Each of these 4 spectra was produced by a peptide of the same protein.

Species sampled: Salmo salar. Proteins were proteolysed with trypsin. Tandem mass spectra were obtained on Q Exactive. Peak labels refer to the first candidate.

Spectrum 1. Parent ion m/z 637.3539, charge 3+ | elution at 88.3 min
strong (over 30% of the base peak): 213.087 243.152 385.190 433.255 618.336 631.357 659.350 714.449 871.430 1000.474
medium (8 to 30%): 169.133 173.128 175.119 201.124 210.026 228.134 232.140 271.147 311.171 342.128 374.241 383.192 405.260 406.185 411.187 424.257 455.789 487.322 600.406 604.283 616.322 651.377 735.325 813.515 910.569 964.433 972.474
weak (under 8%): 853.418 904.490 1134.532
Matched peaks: 374.241 [y3], 487.322 [y4], 600.406 [y5], 714.449 [y6], 813.515 [y7], 910.569 [y8], 455.789 [y8^2], 433.255 [b3], 659.350 [b5], 871.430 [b7], 1000.474 [b8], 853.418 [b7-18], 405.260 [a3], 631.357 [a5], 972.474 [a8], 213.087 [internal-PD], 228.134 [internal-NI], 311.171 [internal-PVN], 342.128 [internal-EPD], 424.257 [internal-PVNI], 651.377 [internal-PVNILN]
Possible identities:
#1 RLYPEPDEPVNILNIK, probability 0.99

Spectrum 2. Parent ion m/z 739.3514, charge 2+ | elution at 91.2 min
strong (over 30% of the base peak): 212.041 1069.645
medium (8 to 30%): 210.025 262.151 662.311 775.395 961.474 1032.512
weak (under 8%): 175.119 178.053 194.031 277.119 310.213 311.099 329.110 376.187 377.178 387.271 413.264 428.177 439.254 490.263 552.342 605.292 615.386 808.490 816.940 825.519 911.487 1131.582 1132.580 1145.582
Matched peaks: 175.119 [y1], 262.151 [y2], 377.178 [y3], 490.263 [y4], 605.292 [y5], 662.311 [y6], 775.395 [y7], 961.474 [y8], 1032.512 [y9], 1131.582 [y10], 329.110 [b4-18], 428.177 [b5-18], 1132.580 [y10+i]
Possible identities:
#1 GDSSVAWLGDIDSR, probability 0.99

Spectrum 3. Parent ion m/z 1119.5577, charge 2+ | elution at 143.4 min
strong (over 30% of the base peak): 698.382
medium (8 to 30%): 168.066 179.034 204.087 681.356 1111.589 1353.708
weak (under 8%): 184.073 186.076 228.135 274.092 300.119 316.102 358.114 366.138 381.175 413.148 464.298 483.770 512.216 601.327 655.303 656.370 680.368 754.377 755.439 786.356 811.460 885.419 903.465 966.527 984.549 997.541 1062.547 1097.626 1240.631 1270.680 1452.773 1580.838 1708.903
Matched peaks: 601.327 [y5], 698.382 [y6], 811.460 [y7], 997.541 [y8], 1111.589 [y9], 1240.631 [y10], 1353.708 [y11], 1452.773 [y12], 1580.838 [y13], 1708.903 [y14], 786.356 [b7], 885.419 [b8], 680.368 [y6-18], 681.356 [y6-17], 413.148 [b4-18], 512.216 [b5-18], 228.135 [internal-VQ], 300.119 [internal-PDS], 464.298 [internal-PPLR], 655.303 [internal-PDSVQQ]
Possible identities:
#1 MPDSVQQVLENWIPPLRSE, probability 0.99

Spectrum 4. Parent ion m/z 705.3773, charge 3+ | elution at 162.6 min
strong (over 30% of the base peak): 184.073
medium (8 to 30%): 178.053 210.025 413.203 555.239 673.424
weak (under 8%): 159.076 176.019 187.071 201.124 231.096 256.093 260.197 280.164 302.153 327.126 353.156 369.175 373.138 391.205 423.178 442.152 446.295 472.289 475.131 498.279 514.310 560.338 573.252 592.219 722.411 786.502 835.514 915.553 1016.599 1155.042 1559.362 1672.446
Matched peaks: 260.197 [y2], 446.295 [y4], 560.338 [y5], 673.424 [y6], 786.502 [y7], 915.553 [y8], 1016.599 [y9], 187.071 [b2], 373.138 [b4], 573.252 [b6], 442.152 [b5-18], 555.239 [b6-18], 159.076 [a2], 413.203 [internal-DSIP]
Possible identities:
#1 N[Deamidated]AADSIPSIDITELLNSVLK, probability 0.98

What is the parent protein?
Apolipoprotein B-100 (apoba, A0A1S3SQ44).